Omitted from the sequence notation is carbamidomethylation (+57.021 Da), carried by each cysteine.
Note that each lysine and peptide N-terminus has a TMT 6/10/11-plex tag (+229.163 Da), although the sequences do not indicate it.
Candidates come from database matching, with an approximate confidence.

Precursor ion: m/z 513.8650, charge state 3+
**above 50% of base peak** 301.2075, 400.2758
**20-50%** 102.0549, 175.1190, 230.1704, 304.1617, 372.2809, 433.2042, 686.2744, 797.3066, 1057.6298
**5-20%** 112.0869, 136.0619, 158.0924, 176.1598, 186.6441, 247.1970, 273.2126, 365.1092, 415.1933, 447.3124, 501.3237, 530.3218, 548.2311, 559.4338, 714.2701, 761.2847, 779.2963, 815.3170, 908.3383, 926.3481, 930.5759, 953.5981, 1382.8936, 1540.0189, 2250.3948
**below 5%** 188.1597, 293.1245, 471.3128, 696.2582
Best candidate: AVEES[+79.9663]S[+79.9663]DEER
Probability correct: 0.99
Could also be: none
Molecular formula: C52[13C]4H93N14[15N]O31P2
Calculated mass: 1538.5742 Da
Precursor error: -0.6 ppm
Bonds covered: 6 of 9
Protein match: HIRA-interacting protein 3 (HIRIP3, Q9BW71)
Residues: 138-147
Organism: Homo sapiens
Precursor neutral mass: 1538.573 Da
Residues the ladder does not order: E3-S6
Peak annotations: 175.1190 y1, 304.1617 y2, 433.2042 y3, 548.2311 y4, 301.2075 b1, 400.2758 b2, 158.0924 y1-NH3, 415.1933 y3-H2O, 273.2126 a1, 372.2809 a2, 501.3237 a3, 102.0549 E immonium, 112.0869 R-NH3 immonium, 230.1704 tag ion

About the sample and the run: Sample organism: Homo sapiens. Sorted SFTPCtdTomato+ iAEC2s on day 113; guanidinium lysis, trypsin digestion, TMT-11plex labelling, high-pH reverse-phase fractionation into 12 fractions, Fe-NTA phosphopeptide enrichment; nanoLC-MS/MS on Q Exactive HF-X with HCD. The sample: strain: SPC2 induced pluripotent stem cell line; material: iPSC-derived alveolar epithelial type 2 cells; time: day 113 of differentiation; medium: CK+DCI medium, 3D Matrigel alveolospheres. Enzymatic digestion was performed using trypsin. Spectra from Q Exactive HF-X. Note that fragments of known charge are reported as if singly charged.